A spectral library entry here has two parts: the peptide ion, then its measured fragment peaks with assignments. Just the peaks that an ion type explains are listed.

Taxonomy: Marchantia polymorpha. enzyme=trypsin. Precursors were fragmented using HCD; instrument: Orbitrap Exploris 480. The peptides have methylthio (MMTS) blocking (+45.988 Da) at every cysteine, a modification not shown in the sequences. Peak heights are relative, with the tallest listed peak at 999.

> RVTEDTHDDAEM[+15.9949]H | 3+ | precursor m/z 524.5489
156.076	823	y1
239.113	359	y2-CH4SO
503.218	493	p-CH4SO^3
535.229	656	b9^2
570.747	295	b10^2
601.293	999	b5
635.269	273	b11^2
669.247	324	y6-CH4SO
702.341	396	b6
Chance of being right: 98%

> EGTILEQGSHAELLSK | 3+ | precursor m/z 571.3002
129.102	674	y1-H2O
130.086	346	y1-NH3
147.113	598	y1
159.076	200	a2
169.060	356	b2-H2O
187.071	262	b2
187.144	627	TI-CO internal
197.128	163	TI-H2O internal
215.139	457	TI internal
216.134	288	y2-H2O
234.144	960	y2
243.134	442	LE internal
270.108	384	b3-H2O
288.119	261	b3
347.228	251	y3
383.192	340	b4-H2O
460.312	198	y4
471.256	192	y9^2
526.279	430	y10-H2O^2
526.773	756	y10-NH3^2
535.286	234	y10^2
590.800	999	y11-H2O^2
599.805	468	y11^2
656.347	975	y12^2
660.391	396	y6
797.449	321	y7
884.486	185	y8
941.502	678	y9
1052.534	247	y10-NH3
1069.564	206	y10
1198.602	136	y11
Chance of being right: 99%

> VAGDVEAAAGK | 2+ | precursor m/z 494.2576
129.066	53	AG internal
129.102	69	y1-H2O
130.086	30	y1-NH3
143.118	999	a2
147.112	55	y1
171.112	591	b2
186.123	39	y2-H2O
187.107	46	y2-NH3
201.087	19	EA internal
204.134	168	y2
215.102	22	DV internal
228.134	59	b3
229.118	56	VE internal
244.092	155	AGD internal
272.123	99	GDV internal
275.171	289	y3
300.155	55	VEA internal
315.165	79	a4
325.150	33	b4-H2O
343.160	146	b4
346.208	227	y4
371.191	34	VEAA internal
401.165	47	GDVE internal
414.234	23	a5
415.180	22	DVEA internal
417.245	279	y5
442.229	24	b5
528.276	49	y6-H2O
546.287	295	y6
645.355	210	y7
760.382	102	y8
799.396	24	y9-H2O
817.403	744	y9
870.430	16	y10-H2O
888.440	511	y10
Chance of being right: 99%